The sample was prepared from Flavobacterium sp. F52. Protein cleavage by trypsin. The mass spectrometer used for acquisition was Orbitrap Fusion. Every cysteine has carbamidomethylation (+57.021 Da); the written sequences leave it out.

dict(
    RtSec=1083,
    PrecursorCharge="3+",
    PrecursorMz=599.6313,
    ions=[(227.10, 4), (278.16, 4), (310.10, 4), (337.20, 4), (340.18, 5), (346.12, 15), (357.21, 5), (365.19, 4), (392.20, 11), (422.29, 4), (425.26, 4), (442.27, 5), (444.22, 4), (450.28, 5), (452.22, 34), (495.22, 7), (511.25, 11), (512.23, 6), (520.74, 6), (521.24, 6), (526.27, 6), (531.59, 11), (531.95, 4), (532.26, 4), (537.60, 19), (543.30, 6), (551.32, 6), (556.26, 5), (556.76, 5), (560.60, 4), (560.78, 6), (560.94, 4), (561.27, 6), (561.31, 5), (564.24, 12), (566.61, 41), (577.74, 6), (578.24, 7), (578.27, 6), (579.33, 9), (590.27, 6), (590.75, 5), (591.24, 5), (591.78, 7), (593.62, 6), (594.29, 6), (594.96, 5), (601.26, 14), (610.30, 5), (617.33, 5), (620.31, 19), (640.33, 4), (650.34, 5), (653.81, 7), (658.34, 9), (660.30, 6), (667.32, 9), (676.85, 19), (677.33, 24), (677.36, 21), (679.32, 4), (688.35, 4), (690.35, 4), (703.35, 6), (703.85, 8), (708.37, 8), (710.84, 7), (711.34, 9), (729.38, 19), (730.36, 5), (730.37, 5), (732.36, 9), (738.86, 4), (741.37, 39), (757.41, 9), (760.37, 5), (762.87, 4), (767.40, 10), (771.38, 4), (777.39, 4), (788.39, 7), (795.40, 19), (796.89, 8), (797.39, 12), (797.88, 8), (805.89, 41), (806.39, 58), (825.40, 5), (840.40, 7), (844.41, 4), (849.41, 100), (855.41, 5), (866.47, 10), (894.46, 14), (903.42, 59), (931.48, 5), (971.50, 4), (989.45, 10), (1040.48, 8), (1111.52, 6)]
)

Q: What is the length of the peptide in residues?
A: The peptide is 16 residues long.

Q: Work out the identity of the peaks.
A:
y3 +NMK 392.20
y5 +GD 564.24
y6 +L 677.33
y8 +PE 903.42
y8^2 452.22
y9 +H 1040.48
y9^2 520.74
y10 +A 1111.52
y10^2 556.26
y11^2 +K 620.31
y12^2 +L 676.85
y13^2 +E 741.37
y14^2 +E 805.89
y14^3 537.60
y15^2 +S 849.41
y15^3 566.61
b7 757.41
b8 +H 894.46
b10^2 +PE 560.78
b11^2 +L 617.33
b13^2 +GD 703.35
b14^2 +N 760.37
y6-17 660.30
y9-17^2 512.23
y13-18^2 732.36
y14-18^2 796.89
y15-18^2 840.40
a8 866.47
p-18^3 593.62
internal-PE 227.10
internal-KAH 337.20
internal-PEL 340.18
internal-SEE 346.12
internal-ELKA 442.27
internal-LKAH 450.28
y9^2 M+1 521.24
y10^2 M+1 556.76
y12^2 M+1 677.36
b13^2 M+1 703.85
y14-18^2 M+1 797.39

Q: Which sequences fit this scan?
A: VSEELKAHPELGDNMK [0.99]